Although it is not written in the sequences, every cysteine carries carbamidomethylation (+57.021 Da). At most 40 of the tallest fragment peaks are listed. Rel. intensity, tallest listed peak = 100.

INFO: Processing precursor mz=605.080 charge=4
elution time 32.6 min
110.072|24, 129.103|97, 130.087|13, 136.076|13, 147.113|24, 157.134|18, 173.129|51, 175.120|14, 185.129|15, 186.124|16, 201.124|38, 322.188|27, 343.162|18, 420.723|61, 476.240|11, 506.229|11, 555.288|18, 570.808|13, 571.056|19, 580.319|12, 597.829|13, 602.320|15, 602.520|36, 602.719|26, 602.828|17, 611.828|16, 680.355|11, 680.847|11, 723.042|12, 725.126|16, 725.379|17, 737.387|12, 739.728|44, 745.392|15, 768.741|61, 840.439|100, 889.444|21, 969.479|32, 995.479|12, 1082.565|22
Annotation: [(175.120, "y1"), (580.319, "y4"), (840.439, "y6"), (420.723, "y6 2+"), (969.479, "y7"), (1082.565, "y8"), (739.728, "y19 3+"), (768.741, "y20 3+"), (201.124, "b2"), (555.288, "b11 2+"), (611.828, "b12 2+"), (476.240, "y7-H2O 2+"), (173.129, "a2"), (110.072, "immonium H"), (136.076, "immonium Y")]
First choice: LSGAGEHLKTDLLLEPYNKYR
Match probability: 0.90
Explained intensity: 51%
Taxon: Homo sapiens
Measured neutral mass: 2416.291 Da
Residues whose order the peaks leave open: G3-D11, P16-Y17, N18-Y20

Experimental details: Material from Homo sapiens was analysed. Sample conditions: strain: HUVEC; material: endothelial cell lysate immunoprecipitate; treatment: VEGF; time: 60 min; method: nanoLC-MS/MS Q Exactive, label-free DDA. Method used for fragmentation: HCD.